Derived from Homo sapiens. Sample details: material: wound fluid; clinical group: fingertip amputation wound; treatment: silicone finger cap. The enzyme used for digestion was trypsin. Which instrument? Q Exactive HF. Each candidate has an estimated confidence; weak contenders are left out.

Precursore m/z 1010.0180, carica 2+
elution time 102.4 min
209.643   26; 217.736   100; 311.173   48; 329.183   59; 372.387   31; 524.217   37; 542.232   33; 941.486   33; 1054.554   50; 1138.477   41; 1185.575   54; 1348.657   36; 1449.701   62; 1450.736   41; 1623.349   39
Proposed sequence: LSQLQTYMIQFDQYIK
Confidence in the match: 90%
Other candidates: none
Modified residues: none | Formula: C93H143N21O27S | Share of listed intensity explained: 55% | Bond coverage: 6 of 15 | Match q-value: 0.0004 | Source protein: Apolipoprotein B-100 (APOB, P04114)
Ions assigned: b3-18 311.17; b3 329.18; int. QTYM 524.22; y7 941.49; y8 1054.55; y9 1185.58; y10 1348.66; y11 1449.70